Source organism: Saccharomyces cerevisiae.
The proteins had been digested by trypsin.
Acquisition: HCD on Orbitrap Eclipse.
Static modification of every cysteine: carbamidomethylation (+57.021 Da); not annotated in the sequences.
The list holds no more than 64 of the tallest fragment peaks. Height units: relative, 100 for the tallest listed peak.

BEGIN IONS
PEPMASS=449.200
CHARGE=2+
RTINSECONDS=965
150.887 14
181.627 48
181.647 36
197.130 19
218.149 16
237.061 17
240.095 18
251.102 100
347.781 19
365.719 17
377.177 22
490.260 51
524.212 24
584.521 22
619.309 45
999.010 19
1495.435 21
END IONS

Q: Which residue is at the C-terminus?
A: Arginine, i.e. R.

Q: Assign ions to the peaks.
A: 377.177 -> y3 +SDR | 490.260 -> y4 +I | 619.309 -> y5 +E | 251.102 -> a2

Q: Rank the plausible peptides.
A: DYEISDR
Posterior probability: 0.95
Competing matches: nothing close

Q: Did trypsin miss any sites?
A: None were missed.

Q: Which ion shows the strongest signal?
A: m/z 251.102 is due to a2, that is, the first 2 residues (DY), charge 1+, minus CO.